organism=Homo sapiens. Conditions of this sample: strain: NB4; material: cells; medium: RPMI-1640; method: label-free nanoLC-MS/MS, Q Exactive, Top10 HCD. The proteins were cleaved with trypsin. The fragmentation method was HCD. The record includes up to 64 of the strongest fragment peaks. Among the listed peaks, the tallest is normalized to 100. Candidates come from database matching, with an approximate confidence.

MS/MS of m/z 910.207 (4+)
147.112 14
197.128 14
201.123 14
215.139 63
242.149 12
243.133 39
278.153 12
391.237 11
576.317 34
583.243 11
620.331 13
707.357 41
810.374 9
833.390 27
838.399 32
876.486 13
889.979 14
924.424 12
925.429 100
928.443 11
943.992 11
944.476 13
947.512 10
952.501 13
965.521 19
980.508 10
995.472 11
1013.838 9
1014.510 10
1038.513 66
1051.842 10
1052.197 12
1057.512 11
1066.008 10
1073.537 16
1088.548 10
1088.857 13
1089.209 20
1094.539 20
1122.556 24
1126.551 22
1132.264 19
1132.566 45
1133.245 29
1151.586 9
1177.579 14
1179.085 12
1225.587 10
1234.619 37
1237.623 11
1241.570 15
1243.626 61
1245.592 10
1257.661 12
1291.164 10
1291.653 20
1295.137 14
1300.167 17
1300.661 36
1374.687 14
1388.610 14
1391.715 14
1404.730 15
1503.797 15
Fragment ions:
147.112	y1 +K
278.153	y2 +M
391.237	y3 +L
576.317	y5 +GQ
707.357	y6 +M
838.399	y7 +M
925.429	y8 +S
1038.513	y9 +L
1151.586	y10 +I
1073.537	y20 2+
1051.842	y29 3+
1094.539	y30 3+ +Q
243.133	b2 +EI
952.501	b17 2+
1243.626	b23 2+
1300.167	b24 2+ +I
810.374	y15-NH3 2+
1374.687	b12-H2O
943.992	b17-NH3 2+
1177.579	b22-NH3 2+
1234.619	b23-H2O 2+
1291.164	b24-H2O 2+
1291.653	b24-NH3 2+
1391.715	b26-NH3 2+
215.139	a2
201.123	internal-VT
242.149	internal-IQ
583.243	internal-PQGGQD
1300.661	b24 2+ isotope
Candidates, best first:
  EIIQDVTLHDLDVANARPQGGQDILSMMGQLMK isolated at M+1	75%
  EIIQDVTLHDLDVANARPQ[Deamidated]GGQDILSMMGQLMK	5%
Protein match: RuvB-like 1 (RUVBL1, Q9Y265); Position in protein: 233-265; Species: Homo sapiens